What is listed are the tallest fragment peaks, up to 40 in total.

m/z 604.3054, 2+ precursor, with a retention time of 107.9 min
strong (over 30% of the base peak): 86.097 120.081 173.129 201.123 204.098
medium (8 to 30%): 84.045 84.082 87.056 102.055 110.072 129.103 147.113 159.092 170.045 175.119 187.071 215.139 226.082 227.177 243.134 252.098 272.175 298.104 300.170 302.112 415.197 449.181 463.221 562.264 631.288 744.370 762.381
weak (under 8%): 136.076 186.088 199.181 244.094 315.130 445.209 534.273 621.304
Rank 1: SLFDWLLENA
Est. probability: 0.90
Calculated mass: 1206.5921 Da
Mass error: +3.4 ppm
Matched intensity: 83%
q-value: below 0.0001
Source protein: A-kinase anchor protein 11 (AKAP11, Q9UKA4)
Protein positions: 1892-1901
Taxon: Homo sapiens
Fragment assignments: immonium E-H2O (84.045), immonium L/I (86.097), immonium N (87.056), immonium E (102.055), immonium F (120.081), immonium W (159.092), a2+ (173.129), y2-H2O+ (186.088), y2-NH3+ (187.071), LL-CO internal (199.181), b2+ (201.123), y2+ (204.098), LE-CO internal (215.139), EN-H2O internal (226.082), LL internal (227.177), LE internal (243.134), EN internal (244.094), WL-CO internal (272.175), WL internal (300.170), DW internal (302.112), y3-H2O+ (315.130), DWL internal (415.197), b4-H2O+ (445.209), FDW internal (449.181), b4+ (463.221), LFDW internal (562.264), b5-H2O+ (631.288), b6-H2O+ (744.370), b6+ (762.381)

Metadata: Sample: Homo sapiens. Digested with trypsin. Which instrument and fragmentation? Q Exactive HF and HCD.